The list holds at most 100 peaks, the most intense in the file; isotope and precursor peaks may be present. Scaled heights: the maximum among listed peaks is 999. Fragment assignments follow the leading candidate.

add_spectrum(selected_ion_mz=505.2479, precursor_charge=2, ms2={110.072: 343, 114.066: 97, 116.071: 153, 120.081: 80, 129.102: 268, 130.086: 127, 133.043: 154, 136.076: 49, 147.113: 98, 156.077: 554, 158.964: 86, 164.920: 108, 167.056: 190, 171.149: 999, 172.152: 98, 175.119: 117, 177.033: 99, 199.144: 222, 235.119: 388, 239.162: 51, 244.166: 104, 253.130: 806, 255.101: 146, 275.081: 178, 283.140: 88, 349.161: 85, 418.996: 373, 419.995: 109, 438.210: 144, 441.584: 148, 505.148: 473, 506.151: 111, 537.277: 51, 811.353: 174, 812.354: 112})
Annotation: [(156.08, "y1 +H"), (253.13, "y2 +P"), (438.21, "y4 +AN"), (537.28, "y5 +V"), (349.16, "y6²⁺ +C(+57.02)"), (811.35, "y8 +GG"), (199.14, "b2 +VV"), (235.12, "y2-H2O"), (171.15, "a2"), (275.08, "internal-GGC(+57.02)"), (283.14, "internal-ANP"), (110.07, "imm(H)"), (133.04, "imm(C(cam))"), (172.15, "a2 isotope"), (812.35, "y8 isotope")]
Best candidate: VVGGC(+57.02)VANPH [99%]
Mods: carbamidomethylation on C5; Chemical formula: C42H68N14O13S; Monoisotopic mass: 1008.4811 Da; Source protein: Plasminogen (Plg, Q01177); Residues: 582-591; Cleavage: one end was not made by the enzyme

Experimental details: The sample is from Rattus norvegicus. Sample conditions: method: nanoLC-MS/MS, data-dependent acquisition, label-free. Digested with trypsin.